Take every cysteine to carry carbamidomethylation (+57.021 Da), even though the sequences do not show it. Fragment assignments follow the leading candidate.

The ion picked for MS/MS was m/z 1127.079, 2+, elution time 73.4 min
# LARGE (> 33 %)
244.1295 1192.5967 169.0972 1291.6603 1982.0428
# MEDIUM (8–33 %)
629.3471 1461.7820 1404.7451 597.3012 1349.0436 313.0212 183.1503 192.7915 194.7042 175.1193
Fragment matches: 244.1295 y3 +PAG; 629.3471 b5; 1192.5967 b10; 1291.6603 b11 +V; 1404.7451 b12 +L; 1461.7820 b13 +G; 169.0972 internal PA
Hits:
#1 FLRPDFTSLDVLGFGSSGIPAG (high)
Molecular formula: C104H157N25O31
Calculated mass: 2252.1477 Da
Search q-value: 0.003
Precursor neutral mass: 2252.143 Da
Cleavage: one end was not made by the enzyme
Order taken from the database: F1-D5, F6-D10, F14-I19, P20-G22

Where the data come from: The sample: organism: Colpophyllia natans; material: coral nubbin (tissue with skeleton). The proteins underwent trypsin digestion. Acquisition was done on Orbitrap Fusion Lumos.